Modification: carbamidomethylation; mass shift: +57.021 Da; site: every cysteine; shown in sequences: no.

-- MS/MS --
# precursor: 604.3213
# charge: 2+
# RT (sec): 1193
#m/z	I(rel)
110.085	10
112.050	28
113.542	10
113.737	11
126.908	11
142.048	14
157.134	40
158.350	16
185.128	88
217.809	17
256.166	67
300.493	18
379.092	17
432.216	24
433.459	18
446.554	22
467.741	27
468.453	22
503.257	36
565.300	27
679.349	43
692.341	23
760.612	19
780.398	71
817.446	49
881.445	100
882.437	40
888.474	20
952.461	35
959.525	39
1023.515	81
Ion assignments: 157.134 a2; 185.128 b2; 256.166 b3; 432.216 y8-H2O++; 467.741 y9-H2O++; 503.257 y10-H2O++; 565.300 y5; 679.349 y6; 780.398 y7; 817.446 y8-CH4SO; 881.445 y8; 888.474 y9-CH4SO; 952.461 y9; 1023.515 y10
Hits:
* LAAATTNSAM(+15.99)IK - 99%
Mods: oxidation on M10
Calculated mass: 1206.6278 Da
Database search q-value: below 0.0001
Protein: Oligopeptide-binding protein AppA (appA2, A0A0D8FSY8)
Protein positions: 491-502
Protein's organism: Ferrimicrobium acidiphilum
Order not fixed by the main ion series: L1-A2, S8-K12

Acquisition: Organism(s): Ferrimicrobium acidiphilum DSM 19497. The sample: strain: DSM 19497; material: cells. enzyme=trypsin. Recorded with HCD fragmentation (instrument: Orbitrap Fusion).